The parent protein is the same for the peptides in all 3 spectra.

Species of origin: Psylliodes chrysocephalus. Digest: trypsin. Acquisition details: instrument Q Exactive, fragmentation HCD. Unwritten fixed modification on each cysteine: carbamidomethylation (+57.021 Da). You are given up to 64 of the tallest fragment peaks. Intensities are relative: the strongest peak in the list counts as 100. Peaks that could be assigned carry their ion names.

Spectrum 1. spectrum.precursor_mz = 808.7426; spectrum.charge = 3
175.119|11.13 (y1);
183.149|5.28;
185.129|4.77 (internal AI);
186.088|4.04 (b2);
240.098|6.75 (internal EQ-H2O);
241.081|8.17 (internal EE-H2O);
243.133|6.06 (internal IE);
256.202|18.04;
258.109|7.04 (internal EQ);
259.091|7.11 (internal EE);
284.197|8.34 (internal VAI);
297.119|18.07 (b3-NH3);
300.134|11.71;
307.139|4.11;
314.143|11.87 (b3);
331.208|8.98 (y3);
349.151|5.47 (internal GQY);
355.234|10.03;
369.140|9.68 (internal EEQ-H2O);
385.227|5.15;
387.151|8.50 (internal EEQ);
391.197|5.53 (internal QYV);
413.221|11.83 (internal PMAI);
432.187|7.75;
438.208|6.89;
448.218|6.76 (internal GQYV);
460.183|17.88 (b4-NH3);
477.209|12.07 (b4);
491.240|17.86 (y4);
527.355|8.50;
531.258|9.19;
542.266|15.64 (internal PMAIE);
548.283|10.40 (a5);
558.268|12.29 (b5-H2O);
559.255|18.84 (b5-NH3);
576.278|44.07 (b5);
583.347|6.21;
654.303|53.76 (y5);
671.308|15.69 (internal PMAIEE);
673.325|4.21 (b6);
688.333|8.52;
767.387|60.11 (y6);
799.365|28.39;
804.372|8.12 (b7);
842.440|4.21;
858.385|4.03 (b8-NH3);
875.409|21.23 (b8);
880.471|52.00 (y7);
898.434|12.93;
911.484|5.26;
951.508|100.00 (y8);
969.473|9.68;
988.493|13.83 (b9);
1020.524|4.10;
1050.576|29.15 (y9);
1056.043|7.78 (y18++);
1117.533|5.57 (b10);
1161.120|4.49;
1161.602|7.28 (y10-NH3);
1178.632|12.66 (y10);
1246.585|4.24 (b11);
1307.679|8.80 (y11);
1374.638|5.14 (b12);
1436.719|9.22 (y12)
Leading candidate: QGQYVPMAIEEQVAIIYCGVR
ID confidence: almost certain
Also possible: none

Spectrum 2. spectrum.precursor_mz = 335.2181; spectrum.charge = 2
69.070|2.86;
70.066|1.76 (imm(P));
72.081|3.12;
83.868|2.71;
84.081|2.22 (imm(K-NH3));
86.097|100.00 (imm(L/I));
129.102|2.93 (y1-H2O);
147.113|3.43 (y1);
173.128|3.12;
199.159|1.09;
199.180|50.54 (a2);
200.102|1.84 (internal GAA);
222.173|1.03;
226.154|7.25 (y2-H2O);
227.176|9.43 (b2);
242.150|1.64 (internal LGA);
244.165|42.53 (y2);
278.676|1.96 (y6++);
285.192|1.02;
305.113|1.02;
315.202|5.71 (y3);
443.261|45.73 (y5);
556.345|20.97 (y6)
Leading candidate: ILGAAPK
ID confidence: almost certain
Also possible: none

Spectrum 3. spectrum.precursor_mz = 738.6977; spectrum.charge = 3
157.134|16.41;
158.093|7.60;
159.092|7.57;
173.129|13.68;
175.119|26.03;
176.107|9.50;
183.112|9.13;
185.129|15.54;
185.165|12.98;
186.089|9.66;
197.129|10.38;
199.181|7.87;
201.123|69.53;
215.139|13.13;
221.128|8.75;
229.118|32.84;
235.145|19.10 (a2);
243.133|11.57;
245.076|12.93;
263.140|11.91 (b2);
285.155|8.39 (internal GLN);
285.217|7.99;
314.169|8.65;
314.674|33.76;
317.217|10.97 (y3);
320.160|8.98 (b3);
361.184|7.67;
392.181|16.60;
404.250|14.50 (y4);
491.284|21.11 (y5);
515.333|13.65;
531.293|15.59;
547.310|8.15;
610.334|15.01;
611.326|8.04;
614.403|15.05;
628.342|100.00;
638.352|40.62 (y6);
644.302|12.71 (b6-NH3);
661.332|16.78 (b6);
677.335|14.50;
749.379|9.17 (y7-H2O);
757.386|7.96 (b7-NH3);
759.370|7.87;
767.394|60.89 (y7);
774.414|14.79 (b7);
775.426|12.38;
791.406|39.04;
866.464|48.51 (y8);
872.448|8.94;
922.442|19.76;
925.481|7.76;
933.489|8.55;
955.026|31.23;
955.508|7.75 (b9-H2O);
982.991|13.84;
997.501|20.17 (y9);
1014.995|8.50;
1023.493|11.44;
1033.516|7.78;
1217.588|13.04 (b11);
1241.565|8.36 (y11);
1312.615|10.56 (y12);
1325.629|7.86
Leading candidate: VYGLNNIQADEMVEFSSGLK
ID confidence: almost certain
Also possible: none

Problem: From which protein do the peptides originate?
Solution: ATP synthase subunit alpha (PSYICH_LOCUS15136, A0A9P0DC57).

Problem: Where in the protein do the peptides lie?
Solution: ILGAAPK (57-63), VYGLNNIQADEMVEFSSGLK (82-101), QGQYVPMAIEEQVAIIYCGVR (471-491).

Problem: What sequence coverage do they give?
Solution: 48 of 551 residues, which is 9%.